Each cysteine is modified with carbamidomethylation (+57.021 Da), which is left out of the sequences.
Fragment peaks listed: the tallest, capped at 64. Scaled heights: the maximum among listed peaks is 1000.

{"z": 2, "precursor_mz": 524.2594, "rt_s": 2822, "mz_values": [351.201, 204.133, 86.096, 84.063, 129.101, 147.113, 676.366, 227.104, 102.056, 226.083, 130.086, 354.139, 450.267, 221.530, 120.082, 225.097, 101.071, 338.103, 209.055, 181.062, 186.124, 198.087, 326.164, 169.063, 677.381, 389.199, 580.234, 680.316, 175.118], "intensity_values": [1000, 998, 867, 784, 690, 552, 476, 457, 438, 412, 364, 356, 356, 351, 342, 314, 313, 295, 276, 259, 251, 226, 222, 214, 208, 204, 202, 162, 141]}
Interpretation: QNEPEVFGK
Chance of being right: 99%
Mods: none
Calculated monoisotopic mass: 1046.5033 Da
Bond coverage: 5 of 8
Protein match: Phospho-2-dehydro-3-deoxyheptonate aldolase (SPD_1511, A0A0H2ZQ82)
Position in protein: 310-318
Species: Streptococcus pneumoniae
Residues whose order the peaks leave open: Q1-E3, P4-E5
Fragment ions: 101.071 a1 | 102.056 Imm-E | 120.082 Imm-F | 129.101 y1-18 | 130.086 y1-17 | 147.113 y1 | 186.124 y2-18 | 204.133 y2 | 225.097 b2-18 | 226.083 b2-17 | 227.104 EP internal | 351.201 y3 | 354.139 b3-18 | 450.267 y4 | 580.234 b5-18 | 676.366 y6

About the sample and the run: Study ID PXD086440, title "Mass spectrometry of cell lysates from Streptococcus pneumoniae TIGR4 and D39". Species in the dataset: Streptococcus pneumoniae TIGR4 and Streptococcus pneumoniae D39. enzyme=trypsin. Tandem mass spectra were obtained on Q Exactive HF.